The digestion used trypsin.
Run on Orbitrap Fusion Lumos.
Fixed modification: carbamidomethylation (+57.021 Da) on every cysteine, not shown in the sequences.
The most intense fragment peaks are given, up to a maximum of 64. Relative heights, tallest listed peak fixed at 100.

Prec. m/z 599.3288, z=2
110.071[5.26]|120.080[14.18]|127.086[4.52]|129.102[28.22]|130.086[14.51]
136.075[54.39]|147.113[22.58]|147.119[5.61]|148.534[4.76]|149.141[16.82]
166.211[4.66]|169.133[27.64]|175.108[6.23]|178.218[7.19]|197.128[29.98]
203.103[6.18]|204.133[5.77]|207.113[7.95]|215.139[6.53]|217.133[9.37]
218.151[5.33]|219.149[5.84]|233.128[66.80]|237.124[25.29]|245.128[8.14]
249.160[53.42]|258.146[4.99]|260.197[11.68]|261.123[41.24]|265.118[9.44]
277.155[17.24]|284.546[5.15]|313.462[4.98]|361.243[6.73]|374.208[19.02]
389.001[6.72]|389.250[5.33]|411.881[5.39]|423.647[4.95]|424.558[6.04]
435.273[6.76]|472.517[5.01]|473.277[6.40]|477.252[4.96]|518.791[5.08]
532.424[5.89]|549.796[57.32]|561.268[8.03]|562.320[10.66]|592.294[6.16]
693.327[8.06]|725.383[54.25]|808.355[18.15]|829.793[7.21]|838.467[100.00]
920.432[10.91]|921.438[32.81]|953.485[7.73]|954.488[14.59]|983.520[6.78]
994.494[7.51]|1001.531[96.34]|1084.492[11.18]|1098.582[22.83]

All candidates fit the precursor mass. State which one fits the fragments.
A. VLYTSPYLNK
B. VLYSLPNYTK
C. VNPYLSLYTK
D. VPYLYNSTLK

The peptide is VPYLYNSTLK (D). Matched b and y fragment ions: 3 for A, 3 for B, 3 for C and 11 for D.

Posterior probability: 0.99
Annotated peaks:
129.102: y1-18
130.086: y1-17
136.075: immonium Y
147.113: y1
169.133: a2
197.128: b2
215.139: internal TL
233.128: internal PY-28
249.160: internal YL-28
260.197: y2
261.123: internal PY
277.155: internal YL
361.243: y3
374.208: internal PYL
473.277: b4
549.796: y9(2+)
562.320: y5
725.383: y6
838.467: y7
921.438: b8-17
983.520: y8-18
1001.531: y8
1098.582: y9